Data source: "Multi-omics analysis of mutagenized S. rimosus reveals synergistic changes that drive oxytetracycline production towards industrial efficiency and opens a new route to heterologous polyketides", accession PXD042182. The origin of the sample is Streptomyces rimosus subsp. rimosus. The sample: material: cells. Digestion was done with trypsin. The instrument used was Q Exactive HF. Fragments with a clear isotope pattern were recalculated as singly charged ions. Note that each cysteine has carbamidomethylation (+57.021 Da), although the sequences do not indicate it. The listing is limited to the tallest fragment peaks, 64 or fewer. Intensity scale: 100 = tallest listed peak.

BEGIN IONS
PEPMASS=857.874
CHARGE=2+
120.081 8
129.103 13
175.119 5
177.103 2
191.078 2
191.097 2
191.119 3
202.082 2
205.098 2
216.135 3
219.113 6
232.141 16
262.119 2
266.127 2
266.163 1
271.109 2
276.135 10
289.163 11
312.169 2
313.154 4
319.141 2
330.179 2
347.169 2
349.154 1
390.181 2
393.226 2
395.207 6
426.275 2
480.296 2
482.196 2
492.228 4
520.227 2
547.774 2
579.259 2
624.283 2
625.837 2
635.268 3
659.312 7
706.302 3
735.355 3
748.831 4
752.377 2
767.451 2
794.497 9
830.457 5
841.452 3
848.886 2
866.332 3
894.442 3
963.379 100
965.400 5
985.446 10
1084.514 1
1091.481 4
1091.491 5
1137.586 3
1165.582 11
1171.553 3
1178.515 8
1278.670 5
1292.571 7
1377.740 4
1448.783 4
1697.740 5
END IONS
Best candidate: FAGFNSKPCACQDGR - 0.99
PTMs: only the fixed ones; Elemental formula: C71H107N23O23S2; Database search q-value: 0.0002; Organism: Streptomyces rimosus
Assigned peaks: 120.081: imm(F), 175.119: y1, 177.103: GF-CO internal, 191.119: a2, 202.082: NS internal, 205.098: GF internal, 216.135: SK internal, 219.113: b2, 232.141: y2, 262.119: FN internal, 276.135: b3, 312.169: NSK-H2O internal, 319.141: GFN internal, 330.179: NSK internal, 347.169: y3, 349.154: FNS internal, 390.181: AGFN internal, 482.196: y8++, 520.227: b5-NH3, 624.283: b6, 635.268: y5, 706.302: y6, 735.355: b7-NH3, 748.831: y13++, 752.377: b7, 848.886: p-H2O++, 866.332: y7, 963.379: y8, 1091.481: y9, 1178.515: y10, 1292.571: y11